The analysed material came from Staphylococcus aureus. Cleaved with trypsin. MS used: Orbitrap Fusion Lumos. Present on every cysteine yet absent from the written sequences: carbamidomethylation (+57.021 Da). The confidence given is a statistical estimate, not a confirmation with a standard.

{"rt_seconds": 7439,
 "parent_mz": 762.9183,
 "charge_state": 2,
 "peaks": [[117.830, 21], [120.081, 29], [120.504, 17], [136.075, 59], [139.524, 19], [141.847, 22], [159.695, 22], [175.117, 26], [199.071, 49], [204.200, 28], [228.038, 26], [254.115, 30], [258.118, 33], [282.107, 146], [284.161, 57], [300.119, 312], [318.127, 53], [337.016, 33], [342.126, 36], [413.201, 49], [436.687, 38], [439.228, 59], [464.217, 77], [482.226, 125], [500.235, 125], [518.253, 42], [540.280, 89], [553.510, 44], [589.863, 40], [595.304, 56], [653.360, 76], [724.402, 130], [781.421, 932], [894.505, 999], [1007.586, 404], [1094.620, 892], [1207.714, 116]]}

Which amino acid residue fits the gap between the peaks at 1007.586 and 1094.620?
Here the gap is 87.034, a match for serine (S) with its residue mass of 87.032.

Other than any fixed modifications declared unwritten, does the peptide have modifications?
No reportable modification.

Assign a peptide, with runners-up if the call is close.
DTTLSILGALTTYR
Estimated confidence: secure

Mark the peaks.
894.505	y8
781.421	y7
1094.620	y10
1007.586	y9
300.119	b3-H2O
724.402	y6
500.235	b5-H2O
1207.714	y11
540.280	y4
653.360	y5
136.075	imm(Y)
439.228	y3
318.127	b3
199.071	b2-H2O
413.201	b4-H2O
518.253	b5
175.117	y1